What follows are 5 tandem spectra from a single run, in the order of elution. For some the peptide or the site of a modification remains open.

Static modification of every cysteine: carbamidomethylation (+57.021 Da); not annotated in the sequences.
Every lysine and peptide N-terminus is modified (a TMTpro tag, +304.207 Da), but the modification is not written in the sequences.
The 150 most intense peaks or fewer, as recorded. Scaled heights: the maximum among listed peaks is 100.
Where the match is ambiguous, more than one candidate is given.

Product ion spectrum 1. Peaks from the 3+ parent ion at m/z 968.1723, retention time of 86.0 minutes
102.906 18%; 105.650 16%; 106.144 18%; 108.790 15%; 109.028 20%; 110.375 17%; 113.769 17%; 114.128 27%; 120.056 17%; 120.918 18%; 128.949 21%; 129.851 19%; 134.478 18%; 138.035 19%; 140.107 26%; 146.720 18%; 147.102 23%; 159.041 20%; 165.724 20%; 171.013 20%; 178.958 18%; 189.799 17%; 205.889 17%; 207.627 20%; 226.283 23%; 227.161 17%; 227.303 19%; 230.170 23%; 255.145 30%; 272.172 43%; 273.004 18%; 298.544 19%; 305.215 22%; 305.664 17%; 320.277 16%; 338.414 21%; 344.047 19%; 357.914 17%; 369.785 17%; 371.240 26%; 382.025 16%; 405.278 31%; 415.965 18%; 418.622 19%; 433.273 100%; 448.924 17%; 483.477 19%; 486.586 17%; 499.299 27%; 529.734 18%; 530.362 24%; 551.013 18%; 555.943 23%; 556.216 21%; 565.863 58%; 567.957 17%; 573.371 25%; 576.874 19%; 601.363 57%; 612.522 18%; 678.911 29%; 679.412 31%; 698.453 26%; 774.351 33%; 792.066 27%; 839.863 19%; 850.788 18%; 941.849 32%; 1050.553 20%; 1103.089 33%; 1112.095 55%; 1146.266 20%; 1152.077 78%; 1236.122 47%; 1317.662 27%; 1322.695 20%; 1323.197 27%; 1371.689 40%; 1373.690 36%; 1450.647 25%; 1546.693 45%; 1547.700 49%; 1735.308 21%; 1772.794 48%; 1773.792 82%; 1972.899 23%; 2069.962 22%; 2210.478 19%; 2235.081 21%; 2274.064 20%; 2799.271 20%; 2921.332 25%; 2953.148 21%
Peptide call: QPAPKPEPSFSEY(ph)ASVQVPR 0.90
Calculated mass: 2901.4923 Da
Error: +1.0 ppm
Ion assignments:
255.145: y2-NH3
272.172: y2
305.215: cleaved tag
371.240: y3
405.278: a1
433.273: b1
499.299: y4
565.863: b5²⁺
573.371: a3
601.363: b3
678.911: b7²⁺
679.412: b7²⁺ isotope
698.453: internal PAPK
1546.693: y13
1547.700: y13 isotope
1772.794: y15
1773.792: y15 isotope

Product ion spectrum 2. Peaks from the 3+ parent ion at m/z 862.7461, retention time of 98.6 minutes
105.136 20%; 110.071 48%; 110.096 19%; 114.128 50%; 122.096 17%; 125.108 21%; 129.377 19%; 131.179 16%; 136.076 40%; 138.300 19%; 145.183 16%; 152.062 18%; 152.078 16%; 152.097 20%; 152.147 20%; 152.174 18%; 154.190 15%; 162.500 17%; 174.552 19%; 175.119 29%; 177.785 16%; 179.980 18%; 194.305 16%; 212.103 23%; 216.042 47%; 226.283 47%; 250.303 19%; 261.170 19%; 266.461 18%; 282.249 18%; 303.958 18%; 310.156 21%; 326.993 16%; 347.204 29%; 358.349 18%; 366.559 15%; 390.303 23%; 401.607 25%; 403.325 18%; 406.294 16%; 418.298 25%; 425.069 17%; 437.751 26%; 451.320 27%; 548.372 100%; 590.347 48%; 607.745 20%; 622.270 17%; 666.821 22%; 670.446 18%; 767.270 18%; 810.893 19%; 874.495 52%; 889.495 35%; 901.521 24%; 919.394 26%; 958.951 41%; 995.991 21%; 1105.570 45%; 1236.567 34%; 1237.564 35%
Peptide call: LQDLDTDYGSGY(ph)PNDPK 0.55; or LQDLDTDY(ph)GSGYPNDPK 0.35; or something else 0.10
Ion assignments, assuming the first:
136.076: immonium Y
216.042: immonium Y(ph)
390.303: a1
418.298: b1
437.751: y5²⁺
451.320: y1
548.372: y2
874.495: y5
889.495: b5
1105.570: b7

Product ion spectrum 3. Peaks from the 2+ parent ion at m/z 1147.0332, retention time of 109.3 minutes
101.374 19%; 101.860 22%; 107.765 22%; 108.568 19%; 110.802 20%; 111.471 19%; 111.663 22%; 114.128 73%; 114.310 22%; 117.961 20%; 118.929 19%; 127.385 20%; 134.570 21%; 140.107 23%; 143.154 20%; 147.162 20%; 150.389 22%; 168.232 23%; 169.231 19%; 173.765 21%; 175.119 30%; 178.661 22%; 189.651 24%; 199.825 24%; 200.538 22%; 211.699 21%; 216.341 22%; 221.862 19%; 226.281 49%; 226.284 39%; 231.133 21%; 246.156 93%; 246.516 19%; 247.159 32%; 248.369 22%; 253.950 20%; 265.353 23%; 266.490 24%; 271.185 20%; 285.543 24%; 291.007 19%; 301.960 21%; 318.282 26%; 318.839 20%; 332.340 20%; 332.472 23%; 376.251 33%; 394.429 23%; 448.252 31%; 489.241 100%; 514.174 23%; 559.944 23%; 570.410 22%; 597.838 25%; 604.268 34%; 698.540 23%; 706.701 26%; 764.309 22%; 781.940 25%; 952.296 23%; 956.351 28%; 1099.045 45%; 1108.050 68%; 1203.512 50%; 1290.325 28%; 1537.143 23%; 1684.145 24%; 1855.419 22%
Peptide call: AEDGSVIDY(ph)ELIDQDAR 0.75; or AEDGS(ph)VIDYELIDQDAR 0.10
Ion assignments, assuming the first:
175.119: y1
246.156: y2
247.159: y2 isotope
376.251: b1
489.241: y4
604.268: y5

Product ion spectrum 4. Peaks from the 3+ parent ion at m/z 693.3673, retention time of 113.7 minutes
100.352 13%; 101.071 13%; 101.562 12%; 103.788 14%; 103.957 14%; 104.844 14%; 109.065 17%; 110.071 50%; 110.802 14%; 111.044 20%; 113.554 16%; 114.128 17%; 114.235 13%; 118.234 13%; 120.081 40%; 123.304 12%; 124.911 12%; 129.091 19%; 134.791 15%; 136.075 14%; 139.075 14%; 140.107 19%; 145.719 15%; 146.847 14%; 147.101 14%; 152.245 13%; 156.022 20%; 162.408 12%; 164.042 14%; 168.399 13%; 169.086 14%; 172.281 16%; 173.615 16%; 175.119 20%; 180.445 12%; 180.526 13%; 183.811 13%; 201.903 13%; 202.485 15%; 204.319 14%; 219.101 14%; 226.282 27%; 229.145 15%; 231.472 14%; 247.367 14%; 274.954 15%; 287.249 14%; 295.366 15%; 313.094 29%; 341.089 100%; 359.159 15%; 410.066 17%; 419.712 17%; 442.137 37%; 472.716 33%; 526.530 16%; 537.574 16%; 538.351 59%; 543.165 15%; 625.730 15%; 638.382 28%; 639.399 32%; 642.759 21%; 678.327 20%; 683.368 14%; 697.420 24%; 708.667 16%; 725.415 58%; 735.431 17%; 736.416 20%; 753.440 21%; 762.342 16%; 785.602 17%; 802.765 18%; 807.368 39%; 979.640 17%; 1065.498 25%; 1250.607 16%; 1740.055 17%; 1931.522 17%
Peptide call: GYISPY(ph)FINTSK 0.99
Calculated mass: 2077.0782 Da
Error: +0.9 ppm
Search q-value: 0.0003
Ion assignments:
120.081: immonium F
136.075: immonium Y
538.351: y2
638.382: b3
639.399: y3
697.420: a4
725.415: b4
735.431: y4-H2O
736.416: y4-NH3
753.440: y4
1065.498: b6

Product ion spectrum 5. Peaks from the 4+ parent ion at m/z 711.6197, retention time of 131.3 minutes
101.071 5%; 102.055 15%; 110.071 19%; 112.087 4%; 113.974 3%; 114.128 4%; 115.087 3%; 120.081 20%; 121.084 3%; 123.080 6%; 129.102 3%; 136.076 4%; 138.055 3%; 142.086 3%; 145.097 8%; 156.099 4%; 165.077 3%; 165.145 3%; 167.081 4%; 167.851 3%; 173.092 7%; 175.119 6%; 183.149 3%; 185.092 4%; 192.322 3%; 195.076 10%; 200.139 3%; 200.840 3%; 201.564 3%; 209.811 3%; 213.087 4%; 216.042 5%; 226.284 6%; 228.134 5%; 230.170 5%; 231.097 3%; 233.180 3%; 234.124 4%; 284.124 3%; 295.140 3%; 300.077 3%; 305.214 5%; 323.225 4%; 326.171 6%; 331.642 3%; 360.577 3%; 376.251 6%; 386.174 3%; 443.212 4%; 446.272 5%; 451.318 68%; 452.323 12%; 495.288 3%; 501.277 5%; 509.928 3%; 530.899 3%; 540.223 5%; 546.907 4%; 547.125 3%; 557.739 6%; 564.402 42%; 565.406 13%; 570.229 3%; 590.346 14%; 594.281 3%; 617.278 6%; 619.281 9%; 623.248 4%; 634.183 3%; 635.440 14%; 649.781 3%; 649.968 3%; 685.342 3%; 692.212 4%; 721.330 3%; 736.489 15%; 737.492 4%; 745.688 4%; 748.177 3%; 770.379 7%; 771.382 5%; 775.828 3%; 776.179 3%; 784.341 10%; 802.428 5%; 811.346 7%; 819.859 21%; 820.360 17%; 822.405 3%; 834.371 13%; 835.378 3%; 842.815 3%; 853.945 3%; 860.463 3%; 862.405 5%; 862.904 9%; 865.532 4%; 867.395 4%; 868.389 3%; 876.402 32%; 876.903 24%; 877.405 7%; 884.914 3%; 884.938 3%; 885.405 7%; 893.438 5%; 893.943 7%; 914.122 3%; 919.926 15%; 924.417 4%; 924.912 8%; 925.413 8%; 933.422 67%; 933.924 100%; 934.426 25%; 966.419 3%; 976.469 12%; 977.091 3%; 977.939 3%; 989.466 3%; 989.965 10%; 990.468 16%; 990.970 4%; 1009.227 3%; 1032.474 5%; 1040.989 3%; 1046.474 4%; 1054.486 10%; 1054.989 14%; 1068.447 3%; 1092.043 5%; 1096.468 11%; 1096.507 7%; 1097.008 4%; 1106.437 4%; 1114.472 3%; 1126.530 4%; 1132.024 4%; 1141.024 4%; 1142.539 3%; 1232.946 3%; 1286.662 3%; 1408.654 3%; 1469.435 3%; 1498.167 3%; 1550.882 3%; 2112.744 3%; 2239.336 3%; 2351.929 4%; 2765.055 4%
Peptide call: AY(ph)TNFDAERDALNIETAIK 0.99
Calculated mass: 2842.4399 Da
Error: +3.4 ppm
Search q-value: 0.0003
Ion assignments:
102.055: immonium E
112.087: immonium R-NH3
120.081: immonium F
121.084: immonium F isotope
136.076: immonium Y
145.097: internal TA-CO
173.092: internal TA
200.139: internal LN-CO
213.087: internal ET-H2O
216.042: immonium Y(ph)
228.134: internal LN
231.097: internal ET
305.214: cleaved tag
376.251: b1
451.318: y1
452.323: y1 isotope
564.402: y2
565.406: y2 isotope
619.281: b2
635.440: y3
736.489: y4
737.492: y4 isotope
775.828: b10-NH3²⁺
784.341: b10²⁺
811.346: b11-NH3²⁺
819.859: b11²⁺
820.360: b11²⁺ isotope
834.371: b4
835.378: b4 isotope
865.532: y5
867.395: b12-H2O²⁺
876.402: b12²⁺
876.903: b12²⁺ isotope
877.405: b12²⁺ 2nd isotope
924.417: b13-H2O²⁺
924.912: b13-NH3²⁺
925.413: b13-NH3²⁺ isotope
933.422: b13²⁺
933.924: b13²⁺ isotope
934.426: b13²⁺ 2nd isotope
989.965: b14²⁺
990.468: b14²⁺ isotope
990.970: b14²⁺ 2nd isotope
1054.486: b15²⁺
1054.989: b15²⁺ isotope
1096.468: b6
1132.024: b17-NH3²⁺

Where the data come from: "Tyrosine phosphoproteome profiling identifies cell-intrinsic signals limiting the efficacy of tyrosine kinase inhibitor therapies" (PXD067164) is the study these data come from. Species of origin: Homo sapiens. Urea lysis, reduction/alkylation, trypsin digestion, C18 desalting, TMTpro labelling and pooling, anti-phosphotyrosine (4G10, PT-66) immunoprecipitation plus Fe-NTA enrichment; 140-min C18 nanoLC gradient, DDA on Orbitrap Exploris 480. Sample conditions: material: cultured cancer cells; medium: RPMI-1640 with 10% FBS; extract: phosphotyrosine peptide immunoprecipitation then Fe-NTA enrichment. Digestion: trypsin. Instrument used: Orbitrap Exploris 480. Fragmentation used: HCD.